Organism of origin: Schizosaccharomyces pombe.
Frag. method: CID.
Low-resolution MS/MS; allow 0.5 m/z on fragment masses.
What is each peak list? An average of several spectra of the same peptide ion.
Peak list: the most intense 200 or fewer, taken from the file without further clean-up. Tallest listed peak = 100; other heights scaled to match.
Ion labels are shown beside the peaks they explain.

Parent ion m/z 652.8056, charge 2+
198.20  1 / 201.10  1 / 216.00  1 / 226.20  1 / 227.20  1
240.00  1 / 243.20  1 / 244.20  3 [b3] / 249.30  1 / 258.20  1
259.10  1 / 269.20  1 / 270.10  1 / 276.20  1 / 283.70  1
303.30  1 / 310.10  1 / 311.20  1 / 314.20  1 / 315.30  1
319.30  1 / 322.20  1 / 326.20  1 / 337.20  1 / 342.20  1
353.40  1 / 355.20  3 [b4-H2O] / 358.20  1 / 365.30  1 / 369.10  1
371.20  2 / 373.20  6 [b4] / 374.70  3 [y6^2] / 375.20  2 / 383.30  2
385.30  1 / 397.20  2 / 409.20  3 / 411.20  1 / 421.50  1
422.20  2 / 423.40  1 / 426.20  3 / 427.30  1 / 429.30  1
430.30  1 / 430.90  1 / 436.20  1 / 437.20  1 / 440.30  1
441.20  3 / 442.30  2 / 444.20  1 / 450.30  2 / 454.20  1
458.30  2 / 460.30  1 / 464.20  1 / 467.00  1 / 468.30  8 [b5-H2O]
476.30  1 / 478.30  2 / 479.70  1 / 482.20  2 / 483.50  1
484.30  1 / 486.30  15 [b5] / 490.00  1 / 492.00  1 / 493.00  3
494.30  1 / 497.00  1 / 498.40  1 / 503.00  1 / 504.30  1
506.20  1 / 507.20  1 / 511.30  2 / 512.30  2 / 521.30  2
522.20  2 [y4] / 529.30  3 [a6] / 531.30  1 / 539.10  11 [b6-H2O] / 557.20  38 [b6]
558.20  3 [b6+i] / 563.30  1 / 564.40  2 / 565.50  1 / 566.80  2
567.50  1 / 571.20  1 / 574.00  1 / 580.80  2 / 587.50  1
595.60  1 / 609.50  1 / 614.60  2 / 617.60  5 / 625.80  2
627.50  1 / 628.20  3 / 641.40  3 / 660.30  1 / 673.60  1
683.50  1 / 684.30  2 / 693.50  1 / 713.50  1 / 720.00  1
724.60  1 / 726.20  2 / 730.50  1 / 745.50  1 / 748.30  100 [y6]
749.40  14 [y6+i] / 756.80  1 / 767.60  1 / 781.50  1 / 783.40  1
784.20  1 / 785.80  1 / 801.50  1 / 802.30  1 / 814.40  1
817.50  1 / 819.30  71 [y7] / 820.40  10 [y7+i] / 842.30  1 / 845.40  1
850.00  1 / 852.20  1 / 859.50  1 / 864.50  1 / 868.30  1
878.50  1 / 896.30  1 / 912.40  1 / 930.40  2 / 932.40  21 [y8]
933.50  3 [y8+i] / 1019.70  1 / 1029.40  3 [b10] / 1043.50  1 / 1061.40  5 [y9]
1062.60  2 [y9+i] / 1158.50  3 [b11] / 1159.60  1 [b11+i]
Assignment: DGAELAPEM(+15.99)VEK (confidence 99%)
Modifications: oxidation on M9
Formula: C54H89N13O22S
Calculated mass: 1303.5966 Da
Source protein: Arginase (aru1, Q10066)
Position in protein: 38-49
Taxon: Schizosaccharomyces pombe
Residues the ladder does not order: D1-A3, P7-E8, M9-V10